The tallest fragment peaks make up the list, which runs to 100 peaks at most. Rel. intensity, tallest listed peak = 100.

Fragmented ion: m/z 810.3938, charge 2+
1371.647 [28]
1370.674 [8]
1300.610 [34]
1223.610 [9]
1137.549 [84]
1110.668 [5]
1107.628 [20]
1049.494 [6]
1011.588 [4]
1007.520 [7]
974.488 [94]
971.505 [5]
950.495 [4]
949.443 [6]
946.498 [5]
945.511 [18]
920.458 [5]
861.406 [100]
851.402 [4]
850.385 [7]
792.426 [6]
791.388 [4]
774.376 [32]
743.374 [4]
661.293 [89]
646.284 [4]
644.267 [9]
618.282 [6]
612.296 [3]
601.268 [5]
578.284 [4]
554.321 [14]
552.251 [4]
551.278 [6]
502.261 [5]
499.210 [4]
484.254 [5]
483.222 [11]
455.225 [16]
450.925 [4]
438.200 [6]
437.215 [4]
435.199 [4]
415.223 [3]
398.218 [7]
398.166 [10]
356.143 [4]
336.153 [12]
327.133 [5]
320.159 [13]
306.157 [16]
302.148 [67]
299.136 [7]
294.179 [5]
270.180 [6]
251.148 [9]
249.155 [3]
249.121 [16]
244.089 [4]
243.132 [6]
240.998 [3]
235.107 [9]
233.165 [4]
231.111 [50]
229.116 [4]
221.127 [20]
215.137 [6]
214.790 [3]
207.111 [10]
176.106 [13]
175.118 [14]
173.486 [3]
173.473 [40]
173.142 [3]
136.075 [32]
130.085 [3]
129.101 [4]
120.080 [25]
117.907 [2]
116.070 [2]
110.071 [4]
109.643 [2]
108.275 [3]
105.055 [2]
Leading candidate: FTAYYLSLPEEMR
P(correct): 99%
Calculated monoisotopic mass: 1618.7701 Da | Error: +1.8 ppm | Share of listed intensity explained: 71% | Cleavages seen: 10 of 12 | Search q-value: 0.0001 | Neutral mass: 1618.773 Da | Residues the ladder does not order: F1-T2, P9-E10
Identified fragments: 120.080 [Imm-F], 136.075 [Imm-Y], 175.118 [y1], 207.111 [int(AY-CO)], 221.127 [a2], 231.111 [b2-H2O], 235.107 [int(AY)], 249.121 [b2], 299.136 [int(YY-CO)], 302.148 [b3-H2O], 306.157 [y2], 320.159 [b3], 327.133 [int(YY)], 336.153 [int(TAY)], 356.143 [int(PEE)], 398.166 [int(AYY)], 435.199 [y3], 455.225 [a4], 483.222 [b4], 644.267 [y5-NH3], 646.284 [b5], 661.293 [y5], 774.376 [y6], 861.406 [y7], 974.488 [y8], 1137.549 [y9], 1300.610 [y10], 1371.647 [y11]

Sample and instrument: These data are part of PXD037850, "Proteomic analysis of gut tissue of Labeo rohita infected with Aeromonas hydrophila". This one is from Labeo rohita. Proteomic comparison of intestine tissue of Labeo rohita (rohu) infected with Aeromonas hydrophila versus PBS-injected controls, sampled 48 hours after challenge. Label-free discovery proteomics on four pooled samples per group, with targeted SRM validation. Sample conditions: material: intestine tissue; treatment: vehicle (PBS injection); time: 48 hours post infection. Cleavage enzyme: trypsin. The fragmentation method was HCD, and the measurements were made on Orbitrap Fusion.